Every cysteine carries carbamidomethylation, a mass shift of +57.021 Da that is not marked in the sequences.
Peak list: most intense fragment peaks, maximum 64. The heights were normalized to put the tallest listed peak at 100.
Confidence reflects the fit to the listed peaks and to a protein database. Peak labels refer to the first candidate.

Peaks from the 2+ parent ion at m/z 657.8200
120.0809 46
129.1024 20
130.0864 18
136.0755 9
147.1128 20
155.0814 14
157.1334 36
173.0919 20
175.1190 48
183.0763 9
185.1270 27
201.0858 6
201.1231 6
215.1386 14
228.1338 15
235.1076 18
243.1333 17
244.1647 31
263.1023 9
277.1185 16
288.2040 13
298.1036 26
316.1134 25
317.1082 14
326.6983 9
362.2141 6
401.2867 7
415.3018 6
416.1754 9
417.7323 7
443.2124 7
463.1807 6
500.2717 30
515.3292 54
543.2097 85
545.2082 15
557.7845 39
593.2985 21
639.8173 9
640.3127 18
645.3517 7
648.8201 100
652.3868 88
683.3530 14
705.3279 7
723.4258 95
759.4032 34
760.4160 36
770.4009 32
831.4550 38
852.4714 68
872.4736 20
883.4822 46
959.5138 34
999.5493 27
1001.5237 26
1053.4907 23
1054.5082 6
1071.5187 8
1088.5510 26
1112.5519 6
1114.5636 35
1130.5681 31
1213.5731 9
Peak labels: 175.1190 = y1+ +R | 288.2040 = y2+ +L | 401.2867 = y3+ +I | 515.3292 = y4+ +N | 652.3868 = y5+ +H | 326.6983 = y5++ | 723.4258 = y6+ +A | 362.2141 = y6++ | 852.4714 = y7+ +E | 500.2717 = y8++ +F | 1114.5636 = y9+ +D | 557.7845 = y9++ | 593.2985 = y10++ +A | 201.0858 = b2+ +Q[Deamidated]A | 316.1134 = b3+ +D | 463.1807 = b4+ +F | 417.7323 = y7-H2O++ | 183.0763 = b2-H2O+ | 298.1036 = b3-H2O+ | 173.0919 = a2+ | 648.8201 = prec-H2O++ | 228.1338 = int(NI) | 235.1076 = int(DF-CO) | 263.1023 = int(DF) | 277.1185 = int(FE) | 120.0809 = immonium F
Candidate: Q[Deamidated]ADFEAHNILR, probability 90%
Share of listed intensity explained: 50%
Bonds covered: 10 of 10
Measured neutral mass: 1313.625 Da
Order not fixed by the main ion series: none

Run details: The sample is from Homo sapiens. Proteolysis: trypsin. The fragmentation method was HCD.